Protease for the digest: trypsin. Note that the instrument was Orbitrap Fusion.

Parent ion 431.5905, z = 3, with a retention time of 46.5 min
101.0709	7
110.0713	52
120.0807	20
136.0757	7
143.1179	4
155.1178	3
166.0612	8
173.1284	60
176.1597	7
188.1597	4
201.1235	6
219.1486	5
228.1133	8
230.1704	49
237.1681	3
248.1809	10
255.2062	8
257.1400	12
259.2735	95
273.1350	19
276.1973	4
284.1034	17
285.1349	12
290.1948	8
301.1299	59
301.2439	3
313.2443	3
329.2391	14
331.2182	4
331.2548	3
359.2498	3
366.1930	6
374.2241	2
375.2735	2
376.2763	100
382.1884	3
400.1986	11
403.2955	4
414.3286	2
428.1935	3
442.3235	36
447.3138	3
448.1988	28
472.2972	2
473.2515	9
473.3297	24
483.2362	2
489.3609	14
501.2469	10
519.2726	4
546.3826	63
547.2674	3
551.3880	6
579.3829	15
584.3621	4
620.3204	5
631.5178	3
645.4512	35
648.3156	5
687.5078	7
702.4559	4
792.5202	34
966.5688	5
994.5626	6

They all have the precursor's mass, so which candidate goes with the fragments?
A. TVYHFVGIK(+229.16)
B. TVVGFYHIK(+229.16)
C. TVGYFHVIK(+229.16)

Option A. Series b and y, matched ions: 8 for A, 3 for B and 3 for C.

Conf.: high, 99%
Interpreted peaks:
mz,ion
110.07,H immonium
120.08,F immonium
136.08,Y immonium
173.13,a2
201.12,b2
230.17,cleaved tag
257.14,int HF-CO
273.14,int YH-CO
285.13,int HF
301.13,int YH
359.25,y1-NH3
376.28,y1
400.20,int VYH
448.20,int YHF
473.25,a4
483.24,b4-H2O
489.36,y2
501.25,b4
546.38,y3
547.27,int VYHF
620.32,a5
645.45,y4
648.32,b5
792.52,y5